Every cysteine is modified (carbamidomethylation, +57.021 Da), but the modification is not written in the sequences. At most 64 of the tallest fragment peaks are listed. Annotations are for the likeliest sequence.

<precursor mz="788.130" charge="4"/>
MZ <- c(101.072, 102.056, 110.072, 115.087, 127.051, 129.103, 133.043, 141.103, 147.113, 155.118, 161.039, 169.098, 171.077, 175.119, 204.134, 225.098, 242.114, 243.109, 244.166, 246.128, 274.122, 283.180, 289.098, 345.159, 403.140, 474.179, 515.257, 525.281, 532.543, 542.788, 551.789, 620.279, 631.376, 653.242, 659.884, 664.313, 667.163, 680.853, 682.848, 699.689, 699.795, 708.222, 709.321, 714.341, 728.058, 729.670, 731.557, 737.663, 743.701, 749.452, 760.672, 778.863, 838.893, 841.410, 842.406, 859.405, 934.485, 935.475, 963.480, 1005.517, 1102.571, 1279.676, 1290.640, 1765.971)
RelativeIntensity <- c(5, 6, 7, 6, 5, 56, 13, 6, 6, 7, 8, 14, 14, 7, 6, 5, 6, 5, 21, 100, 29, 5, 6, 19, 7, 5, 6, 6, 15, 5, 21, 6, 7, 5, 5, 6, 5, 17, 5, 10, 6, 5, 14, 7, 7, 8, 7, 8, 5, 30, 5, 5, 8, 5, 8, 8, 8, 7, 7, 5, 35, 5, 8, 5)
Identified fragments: 147.113 y1 +K, 244.166 y2 +P, 631.376 y6, 934.485 y9 +SSE, 1005.517 y10 +A, 1102.571 y11 +P, 551.789 y11^2, 1290.640 y13 +ST, 274.122 b2 +CI, 345.159 b3 +A, 129.103 y1-H2O, 542.788 y11-H2O^2, 133.043 a1, 246.128 a2, 403.140 int(CQN), 474.179 int(ACQN), 525.281 int(PGKQN), 101.072 imm. Q, 102.056 imm. E
ID: CIACQNPGKQNQTTSAVSTPASSETSKAPK at M+1 (medium)
Measured neutral mass: 3148.491 Da (M+1 peak)

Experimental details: Species of origin: Homo sapiens. Conditions of this sample: strain: HUVEC (primary human umbilical vein endothelial cells); material: endothelial cells; treatment: interleukin 1-beta; extract: cytoplasmic fraction; method: Q Exactive, data-dependent acquisition, label-free. Protein cleavage by trypsin. How were the ions fragmented? By HCD.